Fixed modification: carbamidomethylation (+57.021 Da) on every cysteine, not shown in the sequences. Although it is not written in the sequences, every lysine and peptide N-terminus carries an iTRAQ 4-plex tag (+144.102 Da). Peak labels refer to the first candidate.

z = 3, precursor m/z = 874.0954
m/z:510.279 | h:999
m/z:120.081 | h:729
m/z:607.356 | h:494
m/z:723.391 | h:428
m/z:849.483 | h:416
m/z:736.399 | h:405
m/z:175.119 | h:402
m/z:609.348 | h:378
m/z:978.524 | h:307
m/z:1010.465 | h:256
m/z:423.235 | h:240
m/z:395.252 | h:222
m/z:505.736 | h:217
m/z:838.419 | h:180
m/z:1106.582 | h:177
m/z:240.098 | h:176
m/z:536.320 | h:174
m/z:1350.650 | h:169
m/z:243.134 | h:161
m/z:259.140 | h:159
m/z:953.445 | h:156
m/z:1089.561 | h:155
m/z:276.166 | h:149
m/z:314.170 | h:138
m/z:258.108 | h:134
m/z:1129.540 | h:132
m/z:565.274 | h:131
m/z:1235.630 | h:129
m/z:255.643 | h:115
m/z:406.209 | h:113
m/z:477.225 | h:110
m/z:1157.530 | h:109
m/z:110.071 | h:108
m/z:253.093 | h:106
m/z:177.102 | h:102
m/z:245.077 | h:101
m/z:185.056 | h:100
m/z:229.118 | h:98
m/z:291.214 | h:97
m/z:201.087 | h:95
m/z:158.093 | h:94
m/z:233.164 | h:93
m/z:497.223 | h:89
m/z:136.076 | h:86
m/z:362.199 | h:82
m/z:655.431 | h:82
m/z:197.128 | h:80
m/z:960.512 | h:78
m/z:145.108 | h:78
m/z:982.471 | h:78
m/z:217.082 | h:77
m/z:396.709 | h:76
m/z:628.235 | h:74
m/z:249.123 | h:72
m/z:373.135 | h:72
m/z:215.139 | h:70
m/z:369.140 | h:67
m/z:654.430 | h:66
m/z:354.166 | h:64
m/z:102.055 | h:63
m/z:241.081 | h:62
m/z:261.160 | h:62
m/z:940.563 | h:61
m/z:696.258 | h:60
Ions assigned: 102.055 (imm. E), 110.071 (imm. H), 120.081 (imm. F), 145.108 (whole tag), 158.093 (y_1-17), 175.119 (y_1), 201.087 (EA internal), 215.139 (EL-28 internal), 217.082 (DE-28 internal), 229.118 (LD internal), 233.164 (FL-28 internal), 240.098 (EQ-18 internal), 243.134 (EL internal), 245.077 (DE internal), 249.123 (FT internal), 253.093 (HD internal), 255.643 (b_3(2+)), 258.108 (EQ internal), 259.140 (y_2-17), 261.160 (FL internal), 276.166 (y_2), 314.170 (LEA internal), 362.199 (b_5(2+)), 373.135 (DEQ internal), 395.252 (b_2), 406.209 (y_3-17), 423.235 (y_3), 477.225 (b_7(2+)), 497.223 (b_8-17(2+)), 505.736 (b_8(2+)), 510.279 (b_3), 536.320 (y_4), 607.356 (y_5), 609.348 (b_4), 723.391 (b_5), 736.399 (y_6), 838.419 (b_6), 849.483 (y_7), 953.445 (b_7), 960.512 (y_8-18), 978.524 (y_8), 982.471 (a_8), 1010.465 (b_8), 1089.561 (y_9-17), 1106.582 (y_9), 1129.540 (a_9), 1157.530 (b_9), 1235.630 (y_10), 1350.650 (y_11)
Leading candidate: LHDVNN(deam)DGFLDEQELEALFTR [98%]
PTMs: deamidation on N6
Chemical formula: C112[13C]3H174N29[15N]O40
Theoretical neutral mass: 2619.2575 Da
Precursor error: +2.6 ppm
Intensity explained: 89%
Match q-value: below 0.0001
From protein: Nucleobindin-2 (Nucb2, P81117)
Protein positions: 252-272
Organism: Mus musculus
Order not shown by the fragments: L1-H2

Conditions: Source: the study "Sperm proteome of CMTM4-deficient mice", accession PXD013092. The sample originates from Mus musculus. Proteins were proteolysed with trypsin. Acquisition instrument: Q Exactive.